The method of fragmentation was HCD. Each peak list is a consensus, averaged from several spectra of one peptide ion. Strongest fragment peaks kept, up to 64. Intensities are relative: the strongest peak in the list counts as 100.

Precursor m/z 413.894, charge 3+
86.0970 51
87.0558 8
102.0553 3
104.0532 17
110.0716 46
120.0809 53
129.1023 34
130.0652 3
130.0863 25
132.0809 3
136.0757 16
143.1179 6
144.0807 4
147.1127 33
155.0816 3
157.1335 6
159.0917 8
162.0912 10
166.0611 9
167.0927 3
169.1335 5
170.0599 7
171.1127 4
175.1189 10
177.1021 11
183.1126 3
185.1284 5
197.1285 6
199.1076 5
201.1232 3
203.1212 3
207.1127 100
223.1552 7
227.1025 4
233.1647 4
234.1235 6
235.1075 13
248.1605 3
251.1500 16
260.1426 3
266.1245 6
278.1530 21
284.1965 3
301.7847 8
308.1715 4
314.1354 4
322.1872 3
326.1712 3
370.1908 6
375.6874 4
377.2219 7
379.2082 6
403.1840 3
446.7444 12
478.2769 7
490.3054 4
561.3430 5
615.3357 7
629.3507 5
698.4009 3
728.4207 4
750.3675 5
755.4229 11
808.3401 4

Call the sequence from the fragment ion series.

The precursor has m/z 413.894 and charge 3+, which gives a neutral mass of 1238.660 Da.

y ladder, read from the C-terminal end, beginning with water plus a proton (19.018):
y1 147.1127: +128.0949 = K
y2 278.1530: +131.0403 = M
y3 377.2219: +99.0689 = V
y4 490.3054: +113.0835 = L/I
y5 561.3430: +71.0376 = A
y6 698.4009: +137.0579 = H
y7 755.4229: +57.0220 = G
MH+ - last y ion: 484.24 = an open gap

b-ion ladder, read starting at the N-terminus, from a single proton (1.007):
b2 235.1075: +234.1002 = a gap, perhaps A + Y, or F + S, or H + P
b(n) 750.3675: +515.2600 = an open gap

Joining the ladders at b 235.1075 and y 755.4229: 250.14 = a gap, perhaps H + L/I

Together the steps give [gap 234.1002][gap 250.14]GHALVMK, with each open stretch written as its mass. L stands for leucine or isoleucine, which have the same mass.

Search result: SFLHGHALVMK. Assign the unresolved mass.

234.1002: SF, 234.100 by calculation
250.14: LH, 250.143 by calculation
Whole peptide: calculated 1238.659 Da, measured 1238.660.

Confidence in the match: very strong
Annotation: 147.1127 is y1; 278.1530 is y2; 377.2219 is y3; 490.3054 is y4; 561.3430 is y5; 698.4009 is y6; 755.4229 is y7; 446.7444 is y8++; 235.1075 is b2; 750.3675 is b7; 375.6874 is b7++; 129.1023 is y1-H2O; 130.0863 is y1-NH3; 260.1426 is y2-H2O; 234.1235 is b4-H2O++; 207.1127 is a2; 157.1335 is int(AL-CO); 185.1284 is int(AL); 223.1552 is int(LH-CO); 251.1500 is int(LH); 266.1245 is int(GHA); 284.1965 is int(ALV); 308.1715 is int(LHG); 322.1872 is int(HAL); 379.2082 is int(GHAL); 403.1840 is int(HGHA); 86.0970 is L/I immonium; 104.0532 is M immonium; 110.0716 is H immonium; 120.0809 is F immonium